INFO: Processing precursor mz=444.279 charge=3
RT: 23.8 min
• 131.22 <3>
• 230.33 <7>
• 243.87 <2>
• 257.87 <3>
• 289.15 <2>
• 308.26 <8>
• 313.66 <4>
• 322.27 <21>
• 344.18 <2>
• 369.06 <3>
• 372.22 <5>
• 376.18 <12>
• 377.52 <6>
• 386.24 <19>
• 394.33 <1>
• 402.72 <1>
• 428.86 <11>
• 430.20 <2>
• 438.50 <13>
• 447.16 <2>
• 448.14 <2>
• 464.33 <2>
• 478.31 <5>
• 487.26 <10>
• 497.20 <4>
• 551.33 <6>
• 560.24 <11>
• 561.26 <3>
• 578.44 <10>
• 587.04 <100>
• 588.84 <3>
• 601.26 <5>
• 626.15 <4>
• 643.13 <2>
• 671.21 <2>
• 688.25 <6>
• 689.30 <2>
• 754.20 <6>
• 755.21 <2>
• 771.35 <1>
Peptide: [TMT6plex]-RQEQIAK[TMT6plex] [highly likely]
Calculated monoisotopic mass: 1329.8134 Da
Observed mass: 1329.815 Da
Residues whose order the peaks leave open: R1-E3, I5-A6
Fragment ions:
b(3)++: 322.27
y(1): 376.18
b(1) or b(4)++: 386.24
prec-H2O+++: 438.50
b(6)++: 478.31
b(2)-NH3: 497.20
y(3): 560.24
y(3) M+1: 561.26
b(3)-NH3: 626.15
y(4): 688.25
y(4) M+1: 689.30
b(4): 771.35

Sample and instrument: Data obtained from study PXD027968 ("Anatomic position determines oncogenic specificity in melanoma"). The sample was taken from Homo sapiens. Recorded for this sample: strain: WM3918; material: melanoma cells; genotype: CRKL overexpression; extract: anti-V5 immunoprecipitation; multiplexed groups: V5-tagged CRKL bait (6 replicates) and untagged CRKL control (5 replicates). Protease: trypsin. The peptide ions were fragmented by CID; the mass spectrometer was Orbitrap Fusion Lumos. MS2 resolution: low (0.5 m/z tolerance).